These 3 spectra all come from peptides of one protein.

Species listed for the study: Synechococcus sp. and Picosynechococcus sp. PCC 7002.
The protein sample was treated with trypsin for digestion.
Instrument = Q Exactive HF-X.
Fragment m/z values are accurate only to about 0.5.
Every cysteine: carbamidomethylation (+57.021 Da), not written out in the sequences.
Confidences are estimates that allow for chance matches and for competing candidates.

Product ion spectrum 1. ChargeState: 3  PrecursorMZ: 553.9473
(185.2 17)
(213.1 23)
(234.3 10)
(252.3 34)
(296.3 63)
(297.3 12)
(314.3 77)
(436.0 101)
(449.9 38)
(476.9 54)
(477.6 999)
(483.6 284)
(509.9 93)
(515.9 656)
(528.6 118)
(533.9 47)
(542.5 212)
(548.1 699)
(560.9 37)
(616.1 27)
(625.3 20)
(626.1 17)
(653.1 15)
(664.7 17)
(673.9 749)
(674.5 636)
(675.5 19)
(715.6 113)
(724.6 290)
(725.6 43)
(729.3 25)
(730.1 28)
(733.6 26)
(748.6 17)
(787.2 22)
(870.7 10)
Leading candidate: DPTPELHHWTLWK
Probability correct: 99%
Matched peaks:
673.9  y10²⁺
548.1  precursor-H2O³⁺
515.9  y12³⁺
724.6  y11²⁺
483.6  y11³⁺
715.6  y11-H2O²⁺ or y5-H2O
436.0  y6²⁺
509.9  y12-H2O³⁺
314.3  b3
296.3  b3-H2O
449.9  y10³⁺
560.9  y8²⁺
733.6  y5
213.1  b2
870.7  y6

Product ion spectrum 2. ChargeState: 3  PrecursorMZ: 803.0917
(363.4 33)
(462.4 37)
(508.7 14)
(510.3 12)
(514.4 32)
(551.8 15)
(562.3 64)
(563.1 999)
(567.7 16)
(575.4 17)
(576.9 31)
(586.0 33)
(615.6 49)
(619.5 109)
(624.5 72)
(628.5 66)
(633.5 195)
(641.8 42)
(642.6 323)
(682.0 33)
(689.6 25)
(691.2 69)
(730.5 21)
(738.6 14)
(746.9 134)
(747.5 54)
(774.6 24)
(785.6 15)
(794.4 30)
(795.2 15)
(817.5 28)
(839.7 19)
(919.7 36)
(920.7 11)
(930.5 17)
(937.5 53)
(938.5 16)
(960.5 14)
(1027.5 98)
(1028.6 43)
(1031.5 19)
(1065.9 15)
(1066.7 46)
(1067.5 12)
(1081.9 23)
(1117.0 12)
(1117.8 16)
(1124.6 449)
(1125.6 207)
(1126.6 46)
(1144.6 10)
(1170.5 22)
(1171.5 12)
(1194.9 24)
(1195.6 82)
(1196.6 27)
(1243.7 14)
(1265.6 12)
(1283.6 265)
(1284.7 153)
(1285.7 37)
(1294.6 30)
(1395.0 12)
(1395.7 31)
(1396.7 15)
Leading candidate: EKRYETLSYLPPLSDQQIAR
Probability correct: 99%
Matched peaks:
563.1  y10²⁺
1124.6  y10
642.6  b10²⁺
1283.6  b10
1125.6  y10+i
633.5  b10-H2O²⁺
1284.7  b10+i
619.5  y11²⁺
1027.5  y9
691.2  b11²⁺
615.6  y5
1066.7  y18-H2O²⁺
1028.6  y9+i
682.0  b11-H2O²⁺
586.0  b9²⁺
514.4  y9²⁺
817.5  y7
1081.9  b18²⁺
1170.5  b9
1171.5  b9+i

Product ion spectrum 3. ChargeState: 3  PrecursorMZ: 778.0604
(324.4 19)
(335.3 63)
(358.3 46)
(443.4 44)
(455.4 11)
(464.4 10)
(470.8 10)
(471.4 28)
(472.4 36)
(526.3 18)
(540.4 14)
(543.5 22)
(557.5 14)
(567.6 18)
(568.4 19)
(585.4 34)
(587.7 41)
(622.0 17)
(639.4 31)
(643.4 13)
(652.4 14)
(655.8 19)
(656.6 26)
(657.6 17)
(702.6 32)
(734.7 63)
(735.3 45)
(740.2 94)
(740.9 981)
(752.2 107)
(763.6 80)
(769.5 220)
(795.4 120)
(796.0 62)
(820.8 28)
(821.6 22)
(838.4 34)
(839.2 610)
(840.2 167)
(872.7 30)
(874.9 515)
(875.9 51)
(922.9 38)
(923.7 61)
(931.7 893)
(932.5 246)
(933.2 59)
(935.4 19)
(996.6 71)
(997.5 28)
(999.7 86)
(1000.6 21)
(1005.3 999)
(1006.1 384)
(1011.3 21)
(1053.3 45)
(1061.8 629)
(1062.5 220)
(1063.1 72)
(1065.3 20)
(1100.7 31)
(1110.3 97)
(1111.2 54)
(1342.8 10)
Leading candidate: LPLFNASSAQEVLNEVRECR
Probability correct: 99%
Matched peaks:
1005.3  y17²⁺
931.7  y16²⁺
1061.8  y18²⁺
839.2  y14²⁺
874.9  y15²⁺
795.4  y13²⁺
752.2  y12²⁺
1110.3  y19²⁺
999.7  b18²⁺
335.3  y2
585.4  b5
639.4  b6-NH3
471.4  b4

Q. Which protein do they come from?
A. Ribulose bisphosphate carboxylase small subunit (cbbS, Q44178, Picosynechococcus sp.).

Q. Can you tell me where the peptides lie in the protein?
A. EKRYETLSYLPPLSDQQIAR (7-26), DPTPELHHWTLWK (45-57), LPLFNASSAQEVLNEVRECR (58-77).

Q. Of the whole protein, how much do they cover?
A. 53 of 111 amino acid residues (48%).